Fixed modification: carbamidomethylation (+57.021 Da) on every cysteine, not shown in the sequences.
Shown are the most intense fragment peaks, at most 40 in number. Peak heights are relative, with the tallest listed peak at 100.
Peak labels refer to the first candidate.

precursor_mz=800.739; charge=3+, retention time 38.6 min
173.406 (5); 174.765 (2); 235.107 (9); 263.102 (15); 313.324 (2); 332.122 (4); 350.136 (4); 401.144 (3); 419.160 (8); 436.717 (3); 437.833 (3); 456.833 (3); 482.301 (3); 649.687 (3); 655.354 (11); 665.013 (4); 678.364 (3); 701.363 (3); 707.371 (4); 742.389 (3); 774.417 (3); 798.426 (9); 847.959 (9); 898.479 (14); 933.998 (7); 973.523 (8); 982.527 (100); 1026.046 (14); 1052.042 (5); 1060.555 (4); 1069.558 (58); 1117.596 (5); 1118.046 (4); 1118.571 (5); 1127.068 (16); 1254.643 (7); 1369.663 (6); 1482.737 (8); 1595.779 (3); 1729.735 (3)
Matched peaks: 774.417 (y6), 1117.596 (y9), 1254.643 (y10), 1369.663 (y11), 1482.737 (y12), 798.426 (y13^2), 847.959 (y14^2), 898.479 (y15^2), 933.998 (y16^2), 982.527 (y17^2), 1026.046 (y18^2), 1069.558 (y19^2), 1127.068 (y20^2), 263.102 (b2), 350.136 (b3), 973.523 (y17-18^2), 1060.555 (y19-18^2), 1118.571 (y20-17^2), 332.122 (b3-18), 419.160 (b4-18), 235.107 (a2), 482.301 (int(PATVI))
Proposed peptides:
- FDSSPATVILDHTQ(+0.98)LQQLTER, probability 80%
- FDSSPATVILDHTQLQ(+0.98)QLTER, probability 10%
- FDSSPATVILDHTQLQQ(+0.98)LTER, probability 5%
The site of the modification is ambiguous.
From protein: Acyl-CoA dehydrogenase (acdA1, A0A0D8FY89); Taxon: Ferrimicrobium acidiphilum; Measured neutral mass: 2399.195 Da

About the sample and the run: Derived from Ferrimicrobium acidiphilum DSM 19497. Conditions of this sample: strain: DSM 19497; material: cells. Digestion was done with trypsin. Fragment spectra were generated by HCD and measured on Orbitrap Fusion.